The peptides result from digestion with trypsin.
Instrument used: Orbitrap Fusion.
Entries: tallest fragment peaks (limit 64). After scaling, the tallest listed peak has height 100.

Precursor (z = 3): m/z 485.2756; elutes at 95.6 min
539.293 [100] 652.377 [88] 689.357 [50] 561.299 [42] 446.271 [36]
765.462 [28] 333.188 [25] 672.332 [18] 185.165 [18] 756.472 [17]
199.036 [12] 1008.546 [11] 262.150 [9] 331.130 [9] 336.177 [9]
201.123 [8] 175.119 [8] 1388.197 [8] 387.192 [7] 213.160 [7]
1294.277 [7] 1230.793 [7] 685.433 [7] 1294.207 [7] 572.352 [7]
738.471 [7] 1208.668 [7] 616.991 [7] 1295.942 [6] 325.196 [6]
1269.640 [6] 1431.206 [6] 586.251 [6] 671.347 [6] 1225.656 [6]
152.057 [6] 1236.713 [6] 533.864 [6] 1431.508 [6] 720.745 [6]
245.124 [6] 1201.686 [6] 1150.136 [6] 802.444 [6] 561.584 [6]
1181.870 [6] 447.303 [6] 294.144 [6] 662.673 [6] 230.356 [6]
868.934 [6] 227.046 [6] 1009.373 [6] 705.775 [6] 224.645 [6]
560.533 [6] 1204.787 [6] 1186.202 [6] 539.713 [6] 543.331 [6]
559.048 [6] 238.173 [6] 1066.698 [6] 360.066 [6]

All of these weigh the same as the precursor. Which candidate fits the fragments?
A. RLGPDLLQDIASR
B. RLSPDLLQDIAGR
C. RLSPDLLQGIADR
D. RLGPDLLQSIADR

Option A, RLGPDLLQDIASR. Ion types: b and y; matched: 11 for A, 1 for B, 1 for C and 7 for D.

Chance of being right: 99%
Peak labels:
175.119: y1
262.150: y2
333.188: y3
446.271: y4
561.299: y5
689.357: y6
802.444: y7
539.293: b5
652.377: b6
765.462: b7
1008.546: b9
245.124: y2-NH3
671.347: y6-H2O
672.332: y6-NH3
336.177: y6-H2O++